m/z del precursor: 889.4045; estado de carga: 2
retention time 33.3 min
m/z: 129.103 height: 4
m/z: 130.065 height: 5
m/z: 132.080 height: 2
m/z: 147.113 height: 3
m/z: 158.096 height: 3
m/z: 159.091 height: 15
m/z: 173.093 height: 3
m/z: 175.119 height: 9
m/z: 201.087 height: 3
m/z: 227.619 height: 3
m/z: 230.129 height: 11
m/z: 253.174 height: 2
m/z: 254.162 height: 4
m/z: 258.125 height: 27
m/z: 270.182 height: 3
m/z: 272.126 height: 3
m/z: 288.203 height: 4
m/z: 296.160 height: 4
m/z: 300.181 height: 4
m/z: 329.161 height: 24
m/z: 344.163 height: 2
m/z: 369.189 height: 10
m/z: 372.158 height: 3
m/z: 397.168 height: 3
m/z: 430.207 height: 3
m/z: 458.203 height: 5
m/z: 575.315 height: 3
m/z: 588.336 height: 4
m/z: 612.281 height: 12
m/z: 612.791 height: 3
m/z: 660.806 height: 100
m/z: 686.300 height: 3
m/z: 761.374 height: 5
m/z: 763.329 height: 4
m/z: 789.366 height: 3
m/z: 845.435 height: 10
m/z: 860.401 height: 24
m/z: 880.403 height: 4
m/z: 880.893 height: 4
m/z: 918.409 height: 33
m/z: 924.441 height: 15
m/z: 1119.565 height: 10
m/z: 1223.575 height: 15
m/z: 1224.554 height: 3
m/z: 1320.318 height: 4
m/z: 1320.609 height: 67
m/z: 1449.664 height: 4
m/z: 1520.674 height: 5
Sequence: WAAEPPSDYGESAELR
Confidence in the match: confident, 99%
Modifications: none
Elemental formula: C78H112N20O28
Intensity explained: 65%
Bond coverage: 9 of 15
Protein match: Transcriptional regulator (MXAN_6103, Q1CZD5)
Position in protein: 78-93
Stretches of unproven order: W1-A2, P6-D8, G10-E11, S12-E14
Explained peaks: y_1 (175.119) | y_2 (288.203) | y_5 (575.315) | y_7 (761.374) | y_8 (924.441) | y_11++ (612.281) | y_12 (1320.609) | y_12++ (660.806) | y_14 (1520.674) | b_2 (258.125) | b_3 (329.161) | b_4 (458.203) | a_2 (230.129) | a_4 (430.207) | precursor-H2O++ (880.403) | precursor-NH3++ (880.893) | internal AE-CO (173.093) | internal AE (201.087) | internal AAE (272.126) | immonium W (159.091)

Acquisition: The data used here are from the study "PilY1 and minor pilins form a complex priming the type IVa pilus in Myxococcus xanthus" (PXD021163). organism=Myxococcus xanthus DK 1622. The study asks how PilY1 and four minor pilins contribute to type IVa pilus extension in Myxococcus xanthus. Label-free proteomics was used on whole-cell extracts of cells grown on CTT agar and on pull-downs of tagged PilY1.3 or PilW3 against tagged GFP controls, to find interaction partners within the pilus machine. Recorded for this sample: strain: DK1622 derivative. The peptides come from proteins digested with trypsin. Spectra from Q Exactive.